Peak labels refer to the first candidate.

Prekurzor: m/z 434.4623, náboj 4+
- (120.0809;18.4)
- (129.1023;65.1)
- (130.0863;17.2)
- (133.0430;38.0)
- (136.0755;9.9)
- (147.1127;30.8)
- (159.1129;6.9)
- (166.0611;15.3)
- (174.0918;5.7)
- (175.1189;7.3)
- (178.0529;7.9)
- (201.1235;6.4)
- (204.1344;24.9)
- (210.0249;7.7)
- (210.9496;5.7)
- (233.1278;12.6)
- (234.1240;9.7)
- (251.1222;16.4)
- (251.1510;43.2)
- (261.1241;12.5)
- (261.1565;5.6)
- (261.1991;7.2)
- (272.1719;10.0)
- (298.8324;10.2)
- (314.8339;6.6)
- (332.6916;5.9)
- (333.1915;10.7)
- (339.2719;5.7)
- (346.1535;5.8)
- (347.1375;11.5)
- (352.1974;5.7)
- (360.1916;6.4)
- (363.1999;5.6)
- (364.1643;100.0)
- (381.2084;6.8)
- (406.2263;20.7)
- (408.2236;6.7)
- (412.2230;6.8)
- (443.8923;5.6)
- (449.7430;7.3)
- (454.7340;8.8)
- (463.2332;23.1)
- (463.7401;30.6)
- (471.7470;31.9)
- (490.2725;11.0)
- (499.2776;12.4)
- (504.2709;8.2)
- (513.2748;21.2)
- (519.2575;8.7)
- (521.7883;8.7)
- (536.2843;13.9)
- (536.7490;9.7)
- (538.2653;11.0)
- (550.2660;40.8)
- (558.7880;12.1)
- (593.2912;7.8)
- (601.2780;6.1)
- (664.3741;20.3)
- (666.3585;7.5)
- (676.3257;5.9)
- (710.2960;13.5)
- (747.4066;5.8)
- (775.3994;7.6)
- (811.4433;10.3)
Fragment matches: 129.1023 y1-18, 130.0863 y1-17, 133.0430 Imm-C(cam), 136.0755 Imm-Y, 147.1127 y1, 204.1344 y2, 233.1278 PY-28 internal, 251.1510 b2, 261.1241 PY internal, 346.1535 y3-18, 347.1375 y3-17, 352.1974 b3, 360.1916 PYV internal, 364.1643 y3, 454.7340 b8-18^2, 463.2332 y4, 463.7401 b8^2, 504.2709 b9-18^2, 513.2748 b9^2, 538.2653 b5, 550.2660 y5, 593.2912 b10^2, 666.3585 b6, 710.2960 y6
Rank 1: IHTGEKPYVC(cam)SVC(cam)GK
Certainty: confident
Runners-up: n/a
Mods: carbamidomethylation on C10 and carbamidomethylation on C13; Theoretical neutral mass: 1733.8229 Da; Intensity explained: 59%; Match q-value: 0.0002; Source protein: Zinc finger protein 250 (ZNF250, P15622); Location: 220-234; Precursor neutral mass: 1733.820 Da; Stretches of unproven order: I1-H2, G4-E5, P7-Y8

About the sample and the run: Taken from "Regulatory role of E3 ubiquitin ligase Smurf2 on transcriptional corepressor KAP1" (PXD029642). Species of origin: Homo sapiens. Conditions of this sample: strain: HEK293T; material: cells; genotype: FLAG-KAP1 overexpression. Digestion of the proteins employed trypsin. Spectra were acquired by HCD fragmentation; the instrument was Q Exactive.